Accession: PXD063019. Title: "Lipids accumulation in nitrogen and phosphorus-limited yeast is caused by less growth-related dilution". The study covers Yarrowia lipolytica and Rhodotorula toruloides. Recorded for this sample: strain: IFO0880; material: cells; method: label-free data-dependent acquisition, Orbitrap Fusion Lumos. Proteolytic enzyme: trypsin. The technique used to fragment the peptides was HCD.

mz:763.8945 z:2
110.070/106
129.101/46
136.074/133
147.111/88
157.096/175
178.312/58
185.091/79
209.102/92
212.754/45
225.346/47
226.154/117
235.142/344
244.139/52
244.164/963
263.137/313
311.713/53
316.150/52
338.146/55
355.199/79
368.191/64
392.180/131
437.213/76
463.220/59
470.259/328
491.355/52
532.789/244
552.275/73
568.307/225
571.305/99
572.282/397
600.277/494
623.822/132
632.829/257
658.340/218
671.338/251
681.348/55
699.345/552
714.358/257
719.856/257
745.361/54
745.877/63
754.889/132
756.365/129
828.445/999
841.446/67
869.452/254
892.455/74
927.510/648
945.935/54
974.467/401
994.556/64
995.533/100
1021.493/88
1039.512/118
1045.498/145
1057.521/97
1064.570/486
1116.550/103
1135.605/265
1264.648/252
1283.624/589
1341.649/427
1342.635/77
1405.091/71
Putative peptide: VYEAHVGISTPEPK
Assignment confidence: 99%
Monoisotopic mass: 1525.7777 Da
Share of listed intensity explained: 77%
Neutral mass: 1525.774 Da
Residues whose order the peaks leave open: P11-E12
Fragment matches: y1 = 147.11 | y2 = 244.16 | y4 = 470.26 | y5 = 571.31 | y6 = 658.34 | y8 = 828.45 | y9 = 927.51 | y10 = 1064.57 | y10++ = 532.79 | y11 = 1135.61 | y11++ = 568.31 | y12 = 1264.65 | y12++ = 632.83 | y13++ = 714.36 | b2 = 263.14 | b3 = 392.18 | b4 = 463.22 | b5 = 600.28 | b6 = 699.35 | b7 = 756.37 | b8 = 869.45 | b10 = 1057.52 | b12 = 1283.62 | y1-H2O = 129.10 | y2-H2O = 226.15 | y3-H2O = 355.20 | y12-H2O++ = 623.82 | b10-H2O = 1039.51 | a2 = 235.14 | a5 = 572.28 | precursor-H2O++ = 754.89 | internal VG = 157.10 | internal AH = 209.10 | internal EAH = 338.15 | internal EAHV = 437.21 | immonium H = 110.07 | immonium Y = 136.07